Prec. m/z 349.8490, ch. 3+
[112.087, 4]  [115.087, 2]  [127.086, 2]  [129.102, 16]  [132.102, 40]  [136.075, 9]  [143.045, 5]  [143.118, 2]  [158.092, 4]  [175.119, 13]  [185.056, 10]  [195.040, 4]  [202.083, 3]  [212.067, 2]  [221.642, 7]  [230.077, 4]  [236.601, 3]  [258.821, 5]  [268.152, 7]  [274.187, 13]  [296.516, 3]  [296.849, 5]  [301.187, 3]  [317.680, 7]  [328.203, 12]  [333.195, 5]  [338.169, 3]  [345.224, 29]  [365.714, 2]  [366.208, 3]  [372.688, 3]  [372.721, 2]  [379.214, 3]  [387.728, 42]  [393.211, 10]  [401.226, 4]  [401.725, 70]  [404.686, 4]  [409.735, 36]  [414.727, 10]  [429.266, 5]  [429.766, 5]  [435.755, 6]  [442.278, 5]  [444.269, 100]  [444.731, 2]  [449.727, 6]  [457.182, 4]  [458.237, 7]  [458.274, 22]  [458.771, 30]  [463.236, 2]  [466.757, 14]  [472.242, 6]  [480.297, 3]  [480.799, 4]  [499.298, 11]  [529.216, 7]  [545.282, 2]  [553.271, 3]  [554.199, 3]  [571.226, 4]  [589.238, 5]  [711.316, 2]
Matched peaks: 112.087 [immonium R-NH3], 136.075 [immonium Y], 158.092 [y1-NH3], 175.119 [y1], 202.083 [a2], 212.067 [b2-H2O], 221.642 [y4++], 230.077 [b2], 274.187 [y2], 328.203 [y6++], 345.224 [y3], 401.226 [y7-NH3++], 409.735 [y7++], 442.278 [y4], 466.757 [y8++], 499.298 [y5], 589.238 [b5-NH3]
Peptide candidates:
1. DNYRGPAVR, firm, 99%
Monoisotopic mass: 1046.5257 Da
Explained intensity: 26%
Backbone bonds with an ion: 8 of 8
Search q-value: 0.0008
Protein match: Coatomer subunit gamma-1 (COPG1, Q9Y678)
Residues: 118-126
Taxon: Homo sapiens
Neutral mass: 1046.525 Da

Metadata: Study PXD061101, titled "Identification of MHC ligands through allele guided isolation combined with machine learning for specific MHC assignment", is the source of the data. Biological source: Homo sapiens. Sample details: strain: LP-1; material: cell line MHC class I immunopeptides; extract: 35% acetonitrile C18 elution. These peptides were analyzed without prior protease digestion. Instrument and fragmentation method: Q Exactive, HCD.